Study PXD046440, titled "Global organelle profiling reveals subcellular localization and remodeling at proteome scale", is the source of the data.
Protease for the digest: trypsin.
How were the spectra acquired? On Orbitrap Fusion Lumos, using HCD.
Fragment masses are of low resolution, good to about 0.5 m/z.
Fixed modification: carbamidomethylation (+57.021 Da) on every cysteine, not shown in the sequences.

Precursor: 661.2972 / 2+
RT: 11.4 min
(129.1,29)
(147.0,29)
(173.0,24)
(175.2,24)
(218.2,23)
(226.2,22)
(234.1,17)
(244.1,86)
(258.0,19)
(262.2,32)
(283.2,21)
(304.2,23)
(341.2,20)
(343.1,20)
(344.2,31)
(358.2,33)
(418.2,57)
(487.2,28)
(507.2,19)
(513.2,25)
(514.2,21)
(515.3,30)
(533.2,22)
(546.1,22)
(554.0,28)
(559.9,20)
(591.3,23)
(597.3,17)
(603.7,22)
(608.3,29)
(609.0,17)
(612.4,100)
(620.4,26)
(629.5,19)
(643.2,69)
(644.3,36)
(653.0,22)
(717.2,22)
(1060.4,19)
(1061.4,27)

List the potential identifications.
- CTSESHLSCLK (0.98)

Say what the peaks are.
| m/z | ion |
|---|---|
| 129.1 | y1-H2O |
| 147.0 | y1 |
| 234.1 | a2 |
| 244.1 | b2-H2O |
| 262.2 | b2 |
| 487.2 | y8 2+ |
| 507.2 | y4 |
| 620.4 | y5 |
| 1060.4 | y9 |

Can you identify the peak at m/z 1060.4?
The peak at m/z 1060.4 comes from y9, that is, the last 9 residues (SESHLSCLK), charge 1+.

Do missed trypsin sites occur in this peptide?
Zero.